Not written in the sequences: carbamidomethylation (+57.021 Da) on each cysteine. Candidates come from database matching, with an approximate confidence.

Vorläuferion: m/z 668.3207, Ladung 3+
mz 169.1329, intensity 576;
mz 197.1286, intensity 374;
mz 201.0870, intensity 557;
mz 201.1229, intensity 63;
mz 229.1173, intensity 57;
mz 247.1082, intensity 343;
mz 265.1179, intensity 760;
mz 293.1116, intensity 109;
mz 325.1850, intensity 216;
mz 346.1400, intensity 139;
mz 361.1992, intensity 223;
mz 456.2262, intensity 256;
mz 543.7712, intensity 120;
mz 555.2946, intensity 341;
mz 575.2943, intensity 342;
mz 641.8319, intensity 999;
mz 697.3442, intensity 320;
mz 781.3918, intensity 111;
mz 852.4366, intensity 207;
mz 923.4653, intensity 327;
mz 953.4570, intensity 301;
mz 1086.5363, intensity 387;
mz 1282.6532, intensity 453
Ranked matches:
1. EYAEVEPVYAAYKEWR 90%
Calculated monoisotopic mass: 2001.9472 Da | Mass error: -3.5 ppm | Explained intensity: 76% | Backbone bonds with an ion: 7 of 15 | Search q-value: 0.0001 | From protein: Peptide chain release factor 1 (prfA, Q88PW5) | Position in protein: 41-56 | Organism: Pseudomonas putida | Neutral mass: 2001.940 Da | Stretches of unproven order: E1-Y2, A3-E6, P7-V8, Y12-E14, W15-R16
Labelled peaks:
mz 169.1329, intensity 576, label int. PV-28;
mz 197.1286, intensity 374, label int. PV;
mz 201.0870, intensity 557, label int. AE;
mz 201.1229, intensity 63, label int. EV-28;
mz 229.1173, intensity 57, label int. EV;
mz 247.1082, intensity 343, label ?;
mz 265.1179, intensity 760, label a2;
mz 293.1116, intensity 109, label b2;
mz 325.1850, intensity 216, label ?;
mz 346.1400, intensity 139, label b3-18;
mz 361.1992, intensity 223, label y2;
mz 456.2262, intensity 256, label ?;
mz 543.7712, intensity 120, label y8^2;
mz 555.2946, intensity 341, label ?;
mz 575.2943, intensity 342, label ?;
mz 641.8319, intensity 999, label y10^2;
mz 697.3442, intensity 320, label y11-18^2;
mz 781.3918, intensity 111, label y5;
mz 852.4366, intensity 207, label y6;
mz 923.4653, intensity 327, label y7;
mz 953.4570, intensity 301, label ?;
mz 1086.5363, intensity 387, label y8;
mz 1282.6532, intensity 453, label y10

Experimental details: Biological source: Pseudomonas putida KT2440. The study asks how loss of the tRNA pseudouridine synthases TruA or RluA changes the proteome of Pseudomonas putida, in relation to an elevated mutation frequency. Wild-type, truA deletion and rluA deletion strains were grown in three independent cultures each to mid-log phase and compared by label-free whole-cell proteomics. The sample: strain: PaW85 (KT2440 isogenic); material: whole cells; genotype: rluA deletion; medium: M9 glucose + casamino acids; time: mid-log phase. Digestion was done with trypsin. Spectrometer: LTQ Orbitrap XL.